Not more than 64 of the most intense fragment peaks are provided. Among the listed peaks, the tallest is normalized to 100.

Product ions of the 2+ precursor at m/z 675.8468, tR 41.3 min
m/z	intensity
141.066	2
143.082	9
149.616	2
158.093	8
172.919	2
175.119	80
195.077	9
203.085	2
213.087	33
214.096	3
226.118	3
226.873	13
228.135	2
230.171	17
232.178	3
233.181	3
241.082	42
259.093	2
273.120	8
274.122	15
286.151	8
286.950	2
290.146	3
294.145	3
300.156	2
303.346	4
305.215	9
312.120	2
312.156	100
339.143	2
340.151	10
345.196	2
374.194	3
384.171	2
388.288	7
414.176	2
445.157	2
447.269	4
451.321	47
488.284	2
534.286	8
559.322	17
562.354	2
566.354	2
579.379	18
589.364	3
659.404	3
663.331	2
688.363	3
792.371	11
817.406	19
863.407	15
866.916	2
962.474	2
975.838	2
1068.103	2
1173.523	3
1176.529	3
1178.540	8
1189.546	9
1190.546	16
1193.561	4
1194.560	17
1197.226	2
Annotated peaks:
175.119  y(1)
290.146  y(2)
488.284  y(4)
559.322  y(5)
688.363  y(6)
817.406  y(7)
534.286  b(2)
663.331  b(3)
792.371  b(4)
863.407  b(5)
962.474  b(6)
158.093  y(1)-17
273.120  y(2)-17
300.156  int(EAV)
445.157  int(DEEA)
305.215  tag ion
Peptide call: (+304.21)-NDEEAVVDR
Assignment confidence: near certain
Modified residues: a TMTpro tag on the N-terminus | Chemical formula: C49[13C]7H92N14[15N]2O22 | Theoretical neutral mass: 1349.6748 Da | Cleavages seen: 7 of 8 | Protein: Sodium-driven chloride bicarbonate exchanger (Slc4a10, Q80ZA5) | Location: 18-26 | Organism: Rattus norvegicus | Residues the ladder does not order: N1-D2

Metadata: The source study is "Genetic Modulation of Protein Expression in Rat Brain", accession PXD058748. The sample was prepared from Rattus norvegicus. Recorded for this sample: material: whole brain. The digest was prepared with trypsin. Fragmentation by HCD; spectra measured on Orbitrap Fusion.